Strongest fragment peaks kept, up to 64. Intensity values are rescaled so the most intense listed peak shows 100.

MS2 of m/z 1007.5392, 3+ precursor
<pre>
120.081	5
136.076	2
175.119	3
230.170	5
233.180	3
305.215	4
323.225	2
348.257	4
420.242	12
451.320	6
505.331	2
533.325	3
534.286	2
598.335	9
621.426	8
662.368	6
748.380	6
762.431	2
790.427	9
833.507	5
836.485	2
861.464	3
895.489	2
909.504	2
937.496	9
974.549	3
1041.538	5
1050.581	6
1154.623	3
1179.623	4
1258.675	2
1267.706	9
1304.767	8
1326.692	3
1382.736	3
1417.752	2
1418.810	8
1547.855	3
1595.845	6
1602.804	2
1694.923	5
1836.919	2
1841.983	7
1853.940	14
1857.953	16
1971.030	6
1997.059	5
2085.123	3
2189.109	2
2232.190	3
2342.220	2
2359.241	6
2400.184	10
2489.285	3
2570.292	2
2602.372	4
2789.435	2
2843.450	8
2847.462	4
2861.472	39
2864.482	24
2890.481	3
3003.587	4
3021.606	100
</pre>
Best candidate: [+304.2071]-DIEQFIEFFENPAFRPDGLK[+304.2071]
Reliability: 0.99
Mods: a TMTpro tag on the N-terminus and a TMTpro tag on K20
Theoretical neutral mass: 3019.5941 Da
Intensity explained: 32%
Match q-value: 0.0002
Fragment annotation: {"imm F": 120.08, "intact tag": 305.22, "b_1": 420.24, "y_1": 451.32, "a_2": 505.33, "b_2": 533.33, "y_3": 621.43, "b_3": 662.37, "a_4": 762.43, "b_4": 790.43, "y_5": 833.51, "a_5": 909.50, "b_5": 937.50, "b_6": 1050.58, "b_7": 1179.62, "y_9": 1304.77, "b_8": 1326.69, "y_10": 1418.81, "y_11": 1547.86, "b_10": 1602.80, "y_12": 1694.92, "y_13": 1841.98, "y_14": 1971.03, "y_17-NH3": 2342.22, "y_17": 2359.24, "b_17": 2400.18, "b_19": 2570.29}

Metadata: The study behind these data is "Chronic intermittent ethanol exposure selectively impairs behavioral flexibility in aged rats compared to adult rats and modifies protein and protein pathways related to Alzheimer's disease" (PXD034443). Species sampled: Rattus norvegicus. Experimental condition: material: hippocampus; time: aged (70 weeks old at start); tmt mix: ethanol gavage and water gavage rats; fraction: 8. Proteolysis was carried out with trypsin. What were the spectra measured on? Q Exactive HF.